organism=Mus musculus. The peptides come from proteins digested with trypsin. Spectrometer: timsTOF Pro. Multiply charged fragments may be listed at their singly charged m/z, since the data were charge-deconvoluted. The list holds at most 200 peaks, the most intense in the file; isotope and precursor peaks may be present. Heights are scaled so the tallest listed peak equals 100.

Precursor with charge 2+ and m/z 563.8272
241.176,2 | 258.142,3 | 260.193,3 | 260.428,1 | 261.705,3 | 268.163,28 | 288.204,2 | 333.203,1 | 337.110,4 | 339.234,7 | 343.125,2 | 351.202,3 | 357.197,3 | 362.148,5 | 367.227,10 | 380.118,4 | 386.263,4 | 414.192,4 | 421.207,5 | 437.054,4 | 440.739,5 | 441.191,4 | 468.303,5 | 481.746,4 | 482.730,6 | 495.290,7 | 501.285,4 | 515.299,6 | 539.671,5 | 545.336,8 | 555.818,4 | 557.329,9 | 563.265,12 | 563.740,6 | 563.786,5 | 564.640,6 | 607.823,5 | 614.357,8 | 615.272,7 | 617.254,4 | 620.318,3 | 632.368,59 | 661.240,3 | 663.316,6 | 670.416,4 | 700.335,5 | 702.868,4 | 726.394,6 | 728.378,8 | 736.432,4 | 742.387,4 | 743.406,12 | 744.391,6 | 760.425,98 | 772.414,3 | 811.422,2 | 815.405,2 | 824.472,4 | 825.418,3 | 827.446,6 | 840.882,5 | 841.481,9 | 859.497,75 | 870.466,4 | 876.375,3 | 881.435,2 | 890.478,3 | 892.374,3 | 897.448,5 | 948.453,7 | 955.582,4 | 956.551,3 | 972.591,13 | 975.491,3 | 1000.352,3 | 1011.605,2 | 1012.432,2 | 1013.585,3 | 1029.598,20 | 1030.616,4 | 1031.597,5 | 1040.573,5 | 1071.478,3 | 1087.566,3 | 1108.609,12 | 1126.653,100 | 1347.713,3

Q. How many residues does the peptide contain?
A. Length: 11 residues.

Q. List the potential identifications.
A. PGIVQSGSIIR
Chance of being right: 0.99

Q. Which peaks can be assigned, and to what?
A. 258.14 GSI internal, 268.16 b3, 288.20 y2, 339.23 a4, 367.23 b4, 495.29 b5, 515.30 y10 2+, 545.34 y5, 614.36 y6-H2O, 632.37 y6, 743.41 y7-NH3, 760.43 y7, 841.48 y8-H2O, 859.50 y8, 972.59 y9, 1029.60 y10, 1126.65 precursor

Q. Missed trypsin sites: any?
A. The peptide contains none.

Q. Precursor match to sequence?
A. Expected m/z 563.8326; deviation -9.5 ppm.

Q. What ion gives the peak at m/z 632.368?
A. For m/z 632.368, the assignment is y6: the last 6 residues (SGSIIR), charge 1+.

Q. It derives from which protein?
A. Basement membrane-specific heparan sulfate proteoglycan core protein (Hspg2, E9PZ16), residues 3527 to 3537.